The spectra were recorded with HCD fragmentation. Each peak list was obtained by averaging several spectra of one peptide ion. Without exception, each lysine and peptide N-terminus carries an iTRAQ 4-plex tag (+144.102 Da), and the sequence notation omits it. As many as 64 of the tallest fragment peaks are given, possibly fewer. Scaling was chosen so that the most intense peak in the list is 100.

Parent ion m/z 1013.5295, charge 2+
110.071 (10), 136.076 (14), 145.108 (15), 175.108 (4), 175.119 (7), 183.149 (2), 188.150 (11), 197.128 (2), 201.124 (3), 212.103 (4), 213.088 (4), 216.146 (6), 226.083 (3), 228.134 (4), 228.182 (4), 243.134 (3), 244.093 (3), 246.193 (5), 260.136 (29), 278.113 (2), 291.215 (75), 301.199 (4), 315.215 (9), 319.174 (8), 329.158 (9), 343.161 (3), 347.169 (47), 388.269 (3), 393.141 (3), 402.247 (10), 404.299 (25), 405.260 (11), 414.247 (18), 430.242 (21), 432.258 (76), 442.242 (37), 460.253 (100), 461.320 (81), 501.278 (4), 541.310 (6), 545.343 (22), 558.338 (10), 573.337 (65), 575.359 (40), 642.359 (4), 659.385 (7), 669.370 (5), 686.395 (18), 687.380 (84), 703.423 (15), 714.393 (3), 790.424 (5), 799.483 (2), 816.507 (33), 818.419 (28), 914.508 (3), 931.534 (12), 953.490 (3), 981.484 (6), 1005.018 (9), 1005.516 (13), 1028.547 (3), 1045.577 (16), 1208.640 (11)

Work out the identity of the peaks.
| m/z | ion |
|---|---|
| 291.215 | y1 +K |
| 404.299 | y2 +L |
| 461.320 | y3 +G |
| 575.359 | y4 +N |
| 703.423 | y5 +Q |
| 816.507 | y6 +L |
| 931.534 | y7 +D |
| 1045.577 | y8 +N |
| 1208.640 | y9 +Y |
| 260.136 | b1 +D |
| 347.169 | b2 +S |
| 460.253 | b3 +L |
| 573.337 | b4 +I |
| 687.380 | b5 +N |
| 818.419 | b6 +M |
| 981.484 | b7 +Y |
| 558.338 | y4-NH3 |
| 686.395 | y5-NH3 |
| 799.483 | y6-NH3 |
| 914.508 | y7-NH3 |
| 1028.547 | y8-NH3 |
| 329.158 | b2-H2O |
| 442.242 | b3-H2O |
| 669.370 | b5-H2O |
| 319.174 | a2 |
| 432.258 | a3 |
| 545.343 | a4 |
| 659.385 | a5 |
| 790.424 | a6 |
| 953.490 | a7 |
| 1005.018 | parent-NH3^2+ |
| 201.124 | int SL |
| 228.134 | int IN |
| 278.113 | int YN |
| 343.161 | int NDL |
| 393.141 | int YND |
| 136.076 | Y immonium |
| 145.108 | intact tag |
| 1005.516 | parent-NH3^2+ iso1 |

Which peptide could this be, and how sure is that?
  DSLINMYNDLQNGLK	0.99

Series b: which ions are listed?
b1, b2, b3, b4, b5, b6 and b7.

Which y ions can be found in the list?
y1, y2, y3, y4, y5, y6, y7, y8 and y9.

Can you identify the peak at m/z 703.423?
At m/z 703.423 the ion is y5, which denotes the last 5 residues (QNGLK), charge 1+.